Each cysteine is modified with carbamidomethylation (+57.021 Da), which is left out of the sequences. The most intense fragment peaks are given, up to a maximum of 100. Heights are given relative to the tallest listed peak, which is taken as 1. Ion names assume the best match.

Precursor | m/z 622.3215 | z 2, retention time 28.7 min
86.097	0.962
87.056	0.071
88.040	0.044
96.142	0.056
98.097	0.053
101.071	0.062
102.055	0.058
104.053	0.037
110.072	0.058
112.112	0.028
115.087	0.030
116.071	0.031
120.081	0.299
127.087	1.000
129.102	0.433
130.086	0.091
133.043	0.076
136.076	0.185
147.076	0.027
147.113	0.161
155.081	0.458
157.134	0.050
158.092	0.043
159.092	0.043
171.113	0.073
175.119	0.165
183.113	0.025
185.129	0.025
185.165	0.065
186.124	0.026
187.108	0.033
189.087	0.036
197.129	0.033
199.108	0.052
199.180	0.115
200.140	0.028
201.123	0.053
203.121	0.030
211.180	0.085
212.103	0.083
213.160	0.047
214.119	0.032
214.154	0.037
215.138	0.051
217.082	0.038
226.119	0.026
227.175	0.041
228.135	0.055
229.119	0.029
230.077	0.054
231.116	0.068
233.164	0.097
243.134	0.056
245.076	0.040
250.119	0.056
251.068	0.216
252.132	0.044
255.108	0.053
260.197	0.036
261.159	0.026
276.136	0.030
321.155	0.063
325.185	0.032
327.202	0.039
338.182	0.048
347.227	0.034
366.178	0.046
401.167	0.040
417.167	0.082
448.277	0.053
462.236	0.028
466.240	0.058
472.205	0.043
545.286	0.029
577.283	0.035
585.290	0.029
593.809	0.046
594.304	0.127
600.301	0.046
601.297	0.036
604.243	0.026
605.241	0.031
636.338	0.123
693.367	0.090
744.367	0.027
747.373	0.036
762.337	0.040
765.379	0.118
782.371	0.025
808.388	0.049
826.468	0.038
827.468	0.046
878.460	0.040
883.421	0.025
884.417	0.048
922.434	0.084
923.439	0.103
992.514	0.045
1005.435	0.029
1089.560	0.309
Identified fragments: y1 = 147.11; y2 = 260.20; y3 = 347.23; y4 = 448.28; y6 = 636.34; y7 = 765.38; y8 = 878.46; y9 = 992.51; y10 = 1089.56; y10++ = 545.29; y11++ = 593.81; b2 = 155.08; b3 = 252.13; b4 = 366.18; y1-H2O = 129.10; y1-NH3 = 130.09; y7-H2O = 747.37; y11-NH3++ = 585.29; b5-NH3 = 462.24; a2 = 127.09; a4 = 338.18; SL-H2O internal = 183.11; TS internal = 189.09; NI-CO internal = 200.14; SL internal = 201.12; PN internal = 212.10; IE-CO internal = 215.14; NI internal = 228.14; IE internal = 243.13; PNI internal = 325.19; Imm-L/I = 86.10; Imm-N = 87.06; Imm-E = 102.06; Imm-M = 104.05
Candidate: GPPNIEGMTSLK [0.99]
Calculated mass: 1242.6278 Da
Error: +0.5 ppm
Observed mass: 1242.628 Da

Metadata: Tissue lysed in urea buffer with protease inhibitors, 10 kDa ultrafiltration, TCEP reduction, iodoacetamide alkylation, acetone precipitation, trypsin digestion, C18 desalting; Easy-nanoLC 1200 with Q Exactive Plus, positive mode, HCD data-dependent acquisition. The sample: organism: Heteractis magnifica; material: tentacle tissue. Digested with trypsin. Fragmentation method: HCD.